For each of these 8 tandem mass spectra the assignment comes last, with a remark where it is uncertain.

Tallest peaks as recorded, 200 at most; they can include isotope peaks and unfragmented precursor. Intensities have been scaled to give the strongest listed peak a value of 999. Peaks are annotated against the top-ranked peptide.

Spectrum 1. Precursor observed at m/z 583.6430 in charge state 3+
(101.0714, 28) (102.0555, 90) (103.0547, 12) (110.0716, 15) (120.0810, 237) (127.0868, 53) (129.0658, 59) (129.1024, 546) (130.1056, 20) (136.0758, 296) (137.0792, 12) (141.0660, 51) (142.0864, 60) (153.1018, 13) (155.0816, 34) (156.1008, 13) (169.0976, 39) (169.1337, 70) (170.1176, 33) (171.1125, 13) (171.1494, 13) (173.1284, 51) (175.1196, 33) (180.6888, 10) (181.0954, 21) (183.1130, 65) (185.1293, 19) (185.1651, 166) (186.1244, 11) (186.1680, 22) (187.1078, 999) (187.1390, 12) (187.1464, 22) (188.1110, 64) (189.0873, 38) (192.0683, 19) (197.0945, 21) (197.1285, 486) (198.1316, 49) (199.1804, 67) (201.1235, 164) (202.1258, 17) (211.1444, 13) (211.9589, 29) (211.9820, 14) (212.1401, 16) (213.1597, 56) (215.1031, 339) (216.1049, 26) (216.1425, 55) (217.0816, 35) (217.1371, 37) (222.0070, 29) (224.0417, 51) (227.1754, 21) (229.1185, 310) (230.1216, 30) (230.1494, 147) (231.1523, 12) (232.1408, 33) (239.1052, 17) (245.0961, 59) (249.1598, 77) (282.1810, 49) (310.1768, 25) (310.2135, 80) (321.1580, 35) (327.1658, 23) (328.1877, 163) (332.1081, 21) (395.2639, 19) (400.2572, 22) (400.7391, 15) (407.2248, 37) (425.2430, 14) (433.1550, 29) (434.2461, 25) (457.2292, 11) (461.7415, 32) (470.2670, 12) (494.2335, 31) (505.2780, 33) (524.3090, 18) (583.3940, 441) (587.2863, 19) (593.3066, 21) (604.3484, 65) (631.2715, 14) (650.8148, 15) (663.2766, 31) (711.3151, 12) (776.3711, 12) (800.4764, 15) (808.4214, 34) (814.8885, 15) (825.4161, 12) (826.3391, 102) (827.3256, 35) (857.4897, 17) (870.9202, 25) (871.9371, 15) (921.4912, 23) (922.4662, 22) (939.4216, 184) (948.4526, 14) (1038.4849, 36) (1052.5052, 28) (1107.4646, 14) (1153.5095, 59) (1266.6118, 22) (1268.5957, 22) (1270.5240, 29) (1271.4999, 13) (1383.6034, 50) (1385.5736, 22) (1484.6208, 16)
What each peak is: -
Ranking: unknown

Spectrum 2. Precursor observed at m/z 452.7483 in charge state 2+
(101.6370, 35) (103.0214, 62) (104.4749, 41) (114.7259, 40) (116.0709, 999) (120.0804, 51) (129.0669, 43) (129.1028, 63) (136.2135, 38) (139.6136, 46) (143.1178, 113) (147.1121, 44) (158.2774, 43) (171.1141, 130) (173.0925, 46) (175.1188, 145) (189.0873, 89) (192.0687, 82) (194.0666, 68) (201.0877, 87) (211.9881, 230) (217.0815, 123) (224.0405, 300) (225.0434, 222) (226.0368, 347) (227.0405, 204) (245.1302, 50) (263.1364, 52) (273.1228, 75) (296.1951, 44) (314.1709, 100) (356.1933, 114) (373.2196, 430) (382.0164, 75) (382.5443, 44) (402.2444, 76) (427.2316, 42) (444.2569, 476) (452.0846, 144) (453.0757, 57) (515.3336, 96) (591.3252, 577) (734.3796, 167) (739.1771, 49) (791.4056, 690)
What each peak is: -
Ranking: unassigned

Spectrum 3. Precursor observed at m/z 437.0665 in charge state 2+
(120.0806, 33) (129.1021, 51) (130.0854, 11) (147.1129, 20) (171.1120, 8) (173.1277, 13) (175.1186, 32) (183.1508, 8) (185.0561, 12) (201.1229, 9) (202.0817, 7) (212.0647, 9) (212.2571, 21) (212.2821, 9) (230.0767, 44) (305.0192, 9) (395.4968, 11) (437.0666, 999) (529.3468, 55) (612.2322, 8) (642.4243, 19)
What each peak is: -
Ranking: no reliable match

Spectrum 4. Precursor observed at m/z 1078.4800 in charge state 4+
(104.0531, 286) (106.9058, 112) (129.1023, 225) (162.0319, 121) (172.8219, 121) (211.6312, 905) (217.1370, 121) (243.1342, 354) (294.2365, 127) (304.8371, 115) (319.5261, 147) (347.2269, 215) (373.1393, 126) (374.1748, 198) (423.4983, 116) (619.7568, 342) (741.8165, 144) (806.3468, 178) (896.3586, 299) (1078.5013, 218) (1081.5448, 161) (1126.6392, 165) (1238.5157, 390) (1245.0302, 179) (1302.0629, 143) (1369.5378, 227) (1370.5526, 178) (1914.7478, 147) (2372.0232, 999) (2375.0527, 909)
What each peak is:
  347.2269 y3 +LSK
  1081.5448 y9
  896.3586 b8
  1238.5157 b12
  619.7568 b12^2+
  1369.5378 b13 +M
  741.8165 b14^2+ +L
  806.3468 b15^2+ +E
  129.1023 y1-18
  374.1748 int MLE
  104.0531 imm. M
  1370.5526 b13 isotope
Ranking:
1) MSSDFRGDPSSAMLEVLDPEQNSSFSDHYIEETFDLSK (confidence 0.60)

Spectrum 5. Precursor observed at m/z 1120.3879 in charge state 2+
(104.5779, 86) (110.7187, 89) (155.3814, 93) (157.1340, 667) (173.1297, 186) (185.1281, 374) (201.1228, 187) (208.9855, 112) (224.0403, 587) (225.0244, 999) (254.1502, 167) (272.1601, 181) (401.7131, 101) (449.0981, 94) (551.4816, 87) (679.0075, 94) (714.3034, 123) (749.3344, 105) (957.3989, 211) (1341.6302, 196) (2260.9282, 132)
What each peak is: -
Ranking: unidentified

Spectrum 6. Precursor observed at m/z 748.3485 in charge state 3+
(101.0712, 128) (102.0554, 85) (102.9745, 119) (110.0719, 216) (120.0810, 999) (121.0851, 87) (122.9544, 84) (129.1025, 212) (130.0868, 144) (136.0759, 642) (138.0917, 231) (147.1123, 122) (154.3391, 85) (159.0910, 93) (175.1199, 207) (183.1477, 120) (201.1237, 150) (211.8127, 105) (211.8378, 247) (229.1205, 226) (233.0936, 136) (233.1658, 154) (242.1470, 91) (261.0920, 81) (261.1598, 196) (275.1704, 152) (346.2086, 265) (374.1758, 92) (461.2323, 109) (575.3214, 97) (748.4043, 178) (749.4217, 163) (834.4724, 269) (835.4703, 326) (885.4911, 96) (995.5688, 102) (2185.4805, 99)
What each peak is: -
Ranking: not identified

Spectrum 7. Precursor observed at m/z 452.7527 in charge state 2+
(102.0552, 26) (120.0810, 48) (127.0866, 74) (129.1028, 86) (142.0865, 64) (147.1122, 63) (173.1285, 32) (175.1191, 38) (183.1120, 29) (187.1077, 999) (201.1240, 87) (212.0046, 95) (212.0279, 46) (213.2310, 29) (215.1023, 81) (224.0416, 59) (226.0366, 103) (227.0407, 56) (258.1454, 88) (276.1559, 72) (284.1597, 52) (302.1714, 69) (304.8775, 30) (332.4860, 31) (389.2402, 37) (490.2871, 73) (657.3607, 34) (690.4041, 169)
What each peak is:
  147.1122 y1 +K
  276.1559 y2 +E
  389.2402 y3 +I
  490.2871 y4 +T
  690.4041 y6 +SL
  215.1023 b2 +DV
  129.1028 y1-18
  258.1454 y2-18
  187.1077 a2
  173.1285 int SL-28
  183.1120 int SL-18
  201.1240 int SL
  284.1597 int SLT-18
  302.1714 int SLT
  102.0552 imm. E
Ranking:
1) DVSLTIEK (confidence 0.90)

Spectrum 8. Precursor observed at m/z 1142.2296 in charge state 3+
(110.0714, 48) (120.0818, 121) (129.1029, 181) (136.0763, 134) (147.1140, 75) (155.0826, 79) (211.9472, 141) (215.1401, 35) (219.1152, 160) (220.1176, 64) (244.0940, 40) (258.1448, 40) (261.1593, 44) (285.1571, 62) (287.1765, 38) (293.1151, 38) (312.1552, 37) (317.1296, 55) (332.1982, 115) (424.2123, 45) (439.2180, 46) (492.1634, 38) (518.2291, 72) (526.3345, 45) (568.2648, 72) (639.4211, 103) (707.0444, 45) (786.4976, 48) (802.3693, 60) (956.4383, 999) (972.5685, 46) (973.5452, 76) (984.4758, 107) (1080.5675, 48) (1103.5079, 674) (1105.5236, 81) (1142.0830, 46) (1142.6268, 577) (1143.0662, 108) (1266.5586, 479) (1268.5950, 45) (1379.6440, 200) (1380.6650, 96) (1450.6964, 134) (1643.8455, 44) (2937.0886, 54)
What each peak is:
  147.1140 y1 +K
  439.2180 y3 +YE
  568.2648 y4 +E
  802.3693 y6 +YA
  956.4383 y8 +PG
  1103.5079 y9 +F
  1266.5586 y10 +Y
  1379.6440 y11 +L
  1450.6964 y12 +A
  526.3345 b5
  639.4211 b6 +L
  786.4976 b7 +F
  972.5685 b9 +AD
  129.1029 y1-18
  258.1448 y2-18
  155.0826 int PG
  219.1152 int FA
  244.0940 int NE
  261.1593 int LF
  285.1571 int LGN
  293.1151 int EY
  317.1296 int C[+71.0371]AA
  332.1982 int LFA
  518.2291 int PGYAE
  120.0818 imm. F
  136.0763 imm. Y
Ranking:
1) KLGNILFADGINESGLSC[+71.0371]AALYFPGYAEYEK (confidence 0.90)

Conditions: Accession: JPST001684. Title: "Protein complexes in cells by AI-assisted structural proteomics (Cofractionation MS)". Sample organism: Bacillus subtilis subsp. subtilis str. 168. The study maps protein–protein interactions in Bacillus subtilis by combining in-cell crosslinking MS, co-fractionation MS and AlphaFold-Multimer structure prediction. In this co-fractionation dataset, lysates of cells crosslinked in vivo with DSSO and of untreated cells (three replicates each) were separated by size exclusion chromatography and fractions analysed by label-free LC-MS/MS to compare co-elution profiles. The protein sample was treated with trypsin for digestion. Mass spectrometer used: Q Exactive.